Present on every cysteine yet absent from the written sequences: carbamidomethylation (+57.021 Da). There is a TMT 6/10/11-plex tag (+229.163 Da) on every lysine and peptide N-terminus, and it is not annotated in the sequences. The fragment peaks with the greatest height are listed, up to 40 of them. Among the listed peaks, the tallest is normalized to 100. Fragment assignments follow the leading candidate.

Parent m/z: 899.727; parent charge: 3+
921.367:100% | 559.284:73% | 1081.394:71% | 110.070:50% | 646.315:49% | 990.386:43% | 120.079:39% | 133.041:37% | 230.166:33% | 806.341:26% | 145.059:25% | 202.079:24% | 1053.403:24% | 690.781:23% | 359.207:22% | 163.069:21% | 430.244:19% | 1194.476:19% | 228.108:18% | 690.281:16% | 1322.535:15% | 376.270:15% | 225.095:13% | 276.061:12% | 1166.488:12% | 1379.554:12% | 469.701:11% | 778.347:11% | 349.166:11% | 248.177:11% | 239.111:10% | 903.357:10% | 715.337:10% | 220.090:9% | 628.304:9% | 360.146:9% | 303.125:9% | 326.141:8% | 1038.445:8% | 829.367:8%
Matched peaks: 921.37 (b6); 559.28 (b3); 1081.39 (b7); 110.07 (imm. H); 646.32 (b4); 120.08 (imm. F); 133.04 (imm. C(cam)); 230.17 (intact tag); 806.34 (b5); 145.06 (y2-H2O); 202.08 (y3-H2O); 1053.40 (a7); 359.21 (b1); 163.07 (y2); 430.24 (b2); 1194.48 (b8); 1322.54 (b9); 225.10 (int(HS)); 276.06 (int(CD)); 1166.49 (a8); 1379.55 (b10); 778.35 (a5); 239.11 (int(TH)); 903.36 (b6-H2O); 220.09 (y3); 628.30 (b4-H2O); 360.15 (y5-H2O); 303.13 (y4-H2O); 326.14 (int(THS)); 1038.45 (b16-NH3++); 829.37 (y10)
Match: EAESCDCLQGFQLTHSLGGGTGSG
P(correct): 0.99
Explained intensity: 83% | Cleavages seen: 13 of 23 | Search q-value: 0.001 | Precursor neutral mass: 2696.159 Da | Residues whose order the peaks leave open: F11-T14, H15-T21, S23-G24

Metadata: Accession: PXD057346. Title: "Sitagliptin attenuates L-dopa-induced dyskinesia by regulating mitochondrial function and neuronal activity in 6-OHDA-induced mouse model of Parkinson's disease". The sample is from Mus musculus. Recorded for this sample: run type: fraction series; material: striatum; mixed conditions: vehicle + L-dopa and sitagliptin + L-dopa; fraction: fraction 09. Digestion: trypsin. Acquired on Orbitrap Exploris 240 with HCD.